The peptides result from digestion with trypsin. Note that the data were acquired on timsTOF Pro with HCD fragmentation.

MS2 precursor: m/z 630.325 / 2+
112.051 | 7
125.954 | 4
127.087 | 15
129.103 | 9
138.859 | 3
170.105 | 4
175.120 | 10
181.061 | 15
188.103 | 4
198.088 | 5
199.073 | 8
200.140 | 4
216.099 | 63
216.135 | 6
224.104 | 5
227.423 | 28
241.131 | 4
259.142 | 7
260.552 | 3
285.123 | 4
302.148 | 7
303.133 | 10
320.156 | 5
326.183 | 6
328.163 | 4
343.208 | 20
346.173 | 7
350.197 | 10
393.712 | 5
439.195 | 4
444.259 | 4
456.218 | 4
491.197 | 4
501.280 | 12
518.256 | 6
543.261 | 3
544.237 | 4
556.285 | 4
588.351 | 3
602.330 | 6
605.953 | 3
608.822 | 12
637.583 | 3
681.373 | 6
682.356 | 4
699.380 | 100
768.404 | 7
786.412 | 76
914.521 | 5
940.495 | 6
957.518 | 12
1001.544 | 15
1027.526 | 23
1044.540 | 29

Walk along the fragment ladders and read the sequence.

The precursor ion at m/z 630.325 carries charge 2+, so its neutral mass is 1258.635 Da.

y series, C-terminal end first, starting from the mass of water plus a proton (19.018):
y1 175.120: +156.102 = R
y3 343.208: +168.088 = a gap consistent with A + P
y4 444.259: +101.051 = T
y5 501.280: +57.021 = G
y6 602.330: +101.050 = T
y7 699.380: +97.050 = P
y8 786.412: +87.032 = S
y9 957.518: +171.106 = K(+43.01)
y10 1044.540: +87.022 = S
Subtract the last y ion from the whole peptide (MH+): 215.10 = a gap consistent with N + T, or Q + S

The b ions, taken from the N-terminus, build up from a proton (1.007):
b2 216.099: +215.092 = a gap consistent with N + T, or Q + S
b3 303.133: +87.034 = S

These singly charged ions give only part of the sequence: <215.092>SK[Carbamyl]SPTGT<168.088>R.

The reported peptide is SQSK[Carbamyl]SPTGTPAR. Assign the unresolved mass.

215.092 = SQ (calculated 215.091)
168.088 = PA (calculated 168.090)
Total: 1258.627 Da calculated, 1258.635 Da from the precursor.

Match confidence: probable
Annotation: {"175.12": "y1", "188.10": "a2", "198.09": "b2-H2O", "199.07": "b2-NH3", "216.10": "b2", "241.13": "int(SK[Carbamyl]-H2O)", "259.14": "int(SK[Carbamyl])", "285.12": "b3-H2O", "303.13": "b3", "326.18": "y3-NH3", "328.16": "int(SK[Carbamyl]S-H2O)", "343.21": "y3", "346.17": "int(SK[Carbamyl]S)", "350.20": "y7++", "393.71": "y8++", "444.26": "y4", "456.22": "b4-H2O", "501.28": "y5", "543.26": "b11++", "544.24": "b5-NH3", "602.33": "y6", "681.37": "y7-H2O", "682.36": "y7-NH3", "699.38": "y7", "768.40": "y8-H2O", "786.41": "y8", "940.50": "y9-NH3", "957.52": "y9", "1027.53": "y10-NH3", "1044.54": "y10"}